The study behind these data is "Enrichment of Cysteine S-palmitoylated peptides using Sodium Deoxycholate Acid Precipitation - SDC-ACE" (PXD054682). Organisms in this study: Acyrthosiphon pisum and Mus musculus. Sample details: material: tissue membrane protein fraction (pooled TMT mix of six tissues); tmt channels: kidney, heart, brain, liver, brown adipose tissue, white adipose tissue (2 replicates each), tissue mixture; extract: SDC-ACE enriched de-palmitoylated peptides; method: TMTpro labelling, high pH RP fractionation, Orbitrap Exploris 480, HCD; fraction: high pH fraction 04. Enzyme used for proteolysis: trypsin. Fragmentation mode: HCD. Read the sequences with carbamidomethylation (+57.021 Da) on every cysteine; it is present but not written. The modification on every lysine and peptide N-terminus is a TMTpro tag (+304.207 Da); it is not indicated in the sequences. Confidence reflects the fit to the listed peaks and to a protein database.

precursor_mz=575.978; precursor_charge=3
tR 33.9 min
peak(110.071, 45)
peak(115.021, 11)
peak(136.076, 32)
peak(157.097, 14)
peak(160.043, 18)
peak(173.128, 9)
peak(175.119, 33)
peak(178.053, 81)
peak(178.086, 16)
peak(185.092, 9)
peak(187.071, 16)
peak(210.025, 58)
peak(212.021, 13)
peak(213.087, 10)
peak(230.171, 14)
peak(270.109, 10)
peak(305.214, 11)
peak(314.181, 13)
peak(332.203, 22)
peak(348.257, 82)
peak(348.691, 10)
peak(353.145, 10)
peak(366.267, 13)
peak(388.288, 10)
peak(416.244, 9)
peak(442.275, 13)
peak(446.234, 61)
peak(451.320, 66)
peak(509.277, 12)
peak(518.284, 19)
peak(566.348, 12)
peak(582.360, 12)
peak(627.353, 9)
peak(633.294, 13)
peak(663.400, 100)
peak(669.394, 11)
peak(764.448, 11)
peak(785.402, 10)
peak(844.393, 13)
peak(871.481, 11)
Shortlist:
#1 HAGGSTQNSMK 99%
Molecular formula: C59[13C]14H122N18[15N]4O23S
Matched intensity: 20%
Bonds covered: 5 of 10
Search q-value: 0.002
Observed mass: 1724.912 Da
Specificity: one end was not made by the enzyme
Residues whose order the peaks leave open: A2-G4, S5-N8
Fragment assignments: {"110.071": "immonium H", "305.214": "whole tag", "314.181": "b4++", "348.691": "b5-H2O++", "442.275": "b1", "451.320": "y1", "582.360": "y2", "627.353": "b4", "669.394": "y3"}